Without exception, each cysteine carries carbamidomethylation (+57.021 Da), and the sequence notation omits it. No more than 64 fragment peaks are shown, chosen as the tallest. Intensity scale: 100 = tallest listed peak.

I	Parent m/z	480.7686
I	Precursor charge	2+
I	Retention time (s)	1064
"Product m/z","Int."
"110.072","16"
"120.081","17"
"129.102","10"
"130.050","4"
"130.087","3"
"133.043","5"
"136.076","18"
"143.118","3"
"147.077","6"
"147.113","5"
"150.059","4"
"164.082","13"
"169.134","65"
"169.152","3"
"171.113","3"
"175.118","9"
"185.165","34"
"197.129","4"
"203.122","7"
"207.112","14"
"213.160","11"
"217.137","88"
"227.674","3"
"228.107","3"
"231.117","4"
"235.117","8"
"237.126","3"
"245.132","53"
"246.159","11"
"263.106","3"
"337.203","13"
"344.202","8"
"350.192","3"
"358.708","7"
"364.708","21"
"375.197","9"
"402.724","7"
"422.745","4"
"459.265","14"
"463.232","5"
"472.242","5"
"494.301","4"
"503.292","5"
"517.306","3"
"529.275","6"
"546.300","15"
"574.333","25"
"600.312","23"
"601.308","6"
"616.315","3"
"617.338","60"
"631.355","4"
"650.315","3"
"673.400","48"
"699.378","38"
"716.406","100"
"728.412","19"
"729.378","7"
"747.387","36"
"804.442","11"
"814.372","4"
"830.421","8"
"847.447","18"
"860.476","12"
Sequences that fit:
- LMVAK(carb)EAR: very likely, 90%
Chemical formula: C40H73N13O12S | Intensity explained: 48% | Taxon: Homo sapiens | Stretches of unproven order: none
Peak identities: int VA-CO (143.118); int VA (171.113); y1 (175.118); int MV-CO (203.122); a2 (217.137); int MV (231.117); b2 (245.132); y2 (246.159); b3 (344.202); y6-NH3++ (350.192); y6++ (358.708); y3 (375.197); y4-NH3 (529.275); y4 (546.300); y5-NH3 (600.312); y5 (617.338); y6-NH3 (699.378); y6 (716.406); y7-NH3 (830.421); y7 (847.447)

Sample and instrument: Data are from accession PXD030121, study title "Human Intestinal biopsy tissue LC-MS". In terms of species, the sample is from Homo sapiens. Sample details: material: colon biopsy tissue; clinical group: severe ulcerative colitis; treatment: none (no infliximab history). The peptides result from digestion with trypsin. Spectra were acquired by HCD fragmentation; the instrument was Orbitrap Exploris 480.